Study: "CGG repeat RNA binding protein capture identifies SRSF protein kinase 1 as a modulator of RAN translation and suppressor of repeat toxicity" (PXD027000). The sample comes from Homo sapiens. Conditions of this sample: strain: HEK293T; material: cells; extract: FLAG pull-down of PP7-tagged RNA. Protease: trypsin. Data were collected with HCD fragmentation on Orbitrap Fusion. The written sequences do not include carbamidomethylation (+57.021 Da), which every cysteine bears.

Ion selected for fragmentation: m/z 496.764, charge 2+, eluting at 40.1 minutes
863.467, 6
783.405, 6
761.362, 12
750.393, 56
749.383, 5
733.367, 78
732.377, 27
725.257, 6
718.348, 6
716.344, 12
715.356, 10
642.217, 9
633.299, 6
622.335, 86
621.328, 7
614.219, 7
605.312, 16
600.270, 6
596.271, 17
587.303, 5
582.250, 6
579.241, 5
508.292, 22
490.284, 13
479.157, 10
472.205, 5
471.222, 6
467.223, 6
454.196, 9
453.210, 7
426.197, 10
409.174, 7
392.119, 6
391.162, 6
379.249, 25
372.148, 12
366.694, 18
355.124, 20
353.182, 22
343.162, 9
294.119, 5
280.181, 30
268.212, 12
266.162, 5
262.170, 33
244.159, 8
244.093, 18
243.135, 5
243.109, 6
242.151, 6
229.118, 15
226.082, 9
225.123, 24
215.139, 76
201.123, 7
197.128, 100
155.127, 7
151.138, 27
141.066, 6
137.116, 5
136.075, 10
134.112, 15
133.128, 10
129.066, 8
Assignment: ELQNEVEK(+4.03)
Chance of being right: 99%
Modifications: a SILAC label on K8 | Formula: C41H65[2H]4N11O17 | Calculated monoisotopic mass: 991.5124 Da | Explained intensity: 67% | Cleavages seen: 6 of 7 | Residues the ladder does not order: E1-L2
Explained peaks: 622.335 is y5; 733.367 is y6-NH3; 215.139 is a2; 750.393 is y6; 262.170 is y2-H2O; 280.181 is y2; 732.377 is y6-H2O; 151.138 is y1; 379.249 is y3; 225.123 is b2-H2O; 353.182 is b3-H2O; 508.292 is y4; 244.093 is int(NE); 366.694 is y6-H2O²⁺; 596.271 is b5-H2O; 605.312 is y5-NH3; 134.112 is y1-NH3; 229.118 is int(EV); 490.284 is y4-H2O; 372.148 is int(QNE); 133.128 is y1-H2O; 343.162 is int(NEV); 226.082 is int(NE-H2O); 201.123 is int(EV-CO); 243.109 is int(QN); 467.223 is b4-H2O; 242.151 is int(LQ); 471.222 is int(QNEV); 243.135 is b2; 472.205 is int(NEVE)